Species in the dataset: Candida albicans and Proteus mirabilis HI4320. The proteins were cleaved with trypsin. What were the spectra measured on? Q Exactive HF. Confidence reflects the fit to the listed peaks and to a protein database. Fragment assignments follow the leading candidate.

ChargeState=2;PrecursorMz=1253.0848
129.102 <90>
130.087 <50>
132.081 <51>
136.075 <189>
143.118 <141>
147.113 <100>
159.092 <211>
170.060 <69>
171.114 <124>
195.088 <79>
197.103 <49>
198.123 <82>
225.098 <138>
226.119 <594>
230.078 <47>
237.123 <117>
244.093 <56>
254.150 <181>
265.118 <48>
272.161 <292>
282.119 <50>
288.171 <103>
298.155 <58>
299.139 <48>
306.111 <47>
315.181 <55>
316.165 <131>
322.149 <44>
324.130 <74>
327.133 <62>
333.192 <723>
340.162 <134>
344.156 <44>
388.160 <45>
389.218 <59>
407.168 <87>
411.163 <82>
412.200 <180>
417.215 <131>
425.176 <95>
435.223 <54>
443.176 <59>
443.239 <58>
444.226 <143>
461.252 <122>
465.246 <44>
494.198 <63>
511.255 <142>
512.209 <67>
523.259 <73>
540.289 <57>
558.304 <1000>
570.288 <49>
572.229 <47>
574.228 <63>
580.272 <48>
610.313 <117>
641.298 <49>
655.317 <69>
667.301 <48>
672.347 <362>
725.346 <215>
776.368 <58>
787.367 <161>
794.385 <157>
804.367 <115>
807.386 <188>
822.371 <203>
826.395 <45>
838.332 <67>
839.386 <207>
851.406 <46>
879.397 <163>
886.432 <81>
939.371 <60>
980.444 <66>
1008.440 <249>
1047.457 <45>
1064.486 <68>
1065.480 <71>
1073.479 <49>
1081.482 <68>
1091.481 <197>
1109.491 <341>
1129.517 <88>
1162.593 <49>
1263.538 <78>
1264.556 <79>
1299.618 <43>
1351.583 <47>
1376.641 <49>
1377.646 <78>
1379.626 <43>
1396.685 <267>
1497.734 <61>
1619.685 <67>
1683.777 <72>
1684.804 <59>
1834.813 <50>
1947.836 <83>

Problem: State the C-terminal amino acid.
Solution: K, that is, lysine.

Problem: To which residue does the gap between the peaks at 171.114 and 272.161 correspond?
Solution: The gap comes to 101.047. The residue that fits is threonine (T), residue mass 101.048.

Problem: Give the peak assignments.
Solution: [(147.113, "y1"), (333.192, "y2"), (461.252, "y3"), (558.304, "y4"), (672.347, "y5"), (787.367, "y6"), (886.432, "y7"), (1129.517, "y10"), (1299.618, "y12"), (1396.685, "y13"), (1497.734, "y14"), (1683.777, "y16"), (171.114, "b2"), (272.161, "b3"), (435.223, "b4"), (822.371, "b7"), (879.397, "b8"), (1008.440, "b9"), (1109.491, "b10"), (1376.641, "b13"), (1947.836, "b19"), (129.102, "y1-H2O"), (130.087, "y1-NH3"), (315.181, "y2-H2O"), (316.165, "y2-NH3"), (443.239, "y3-H2O"), (444.226, "y3-NH3"), (540.289, "y4-H2O"), (655.317, "y5-NH3"), (254.150, "b3-H2O"), (417.215, "b4-H2O"), (580.272, "b5-H2O"), (667.301, "b6-H2O"), (804.367, "b7-H2O"), (1091.481, "b10-H2O"), (143.118, "a2"), (794.385, "a7"), (851.406, "a8"), (980.444, "a9"), (195.088, "int HG"), (197.103, "int SH-CO"), (198.123, "int PQ-CO"), (225.098, "int SH"), (226.119, "int PQ"), (230.078, "int DN"), (237.123, "int TY-CO"), (244.093, "int GGE"), (265.118, "int TY"), (282.119, "int SHG"), (299.139, "int YY-CO"), (324.130, "int HGE"), (327.133, "int YY"), (340.162, "int NPQ"), (388.160, "int YSH"), (411.163, "int SHGE"), (412.200, "int PQW"), (425.176, "int HGET"), (136.075, "Imm-Y"), (159.092, "Imm-W"), (1377.646, "b13 M+1")]

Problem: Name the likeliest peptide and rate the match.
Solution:
1. GITYYSHGETPGLGGEVDNPQWK, 99%

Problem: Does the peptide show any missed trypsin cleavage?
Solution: Count: 0.

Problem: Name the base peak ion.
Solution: The ion y4 gives the peak at m/z 558.304; it corresponds to the last 4 residues (PQWK), charge 1+.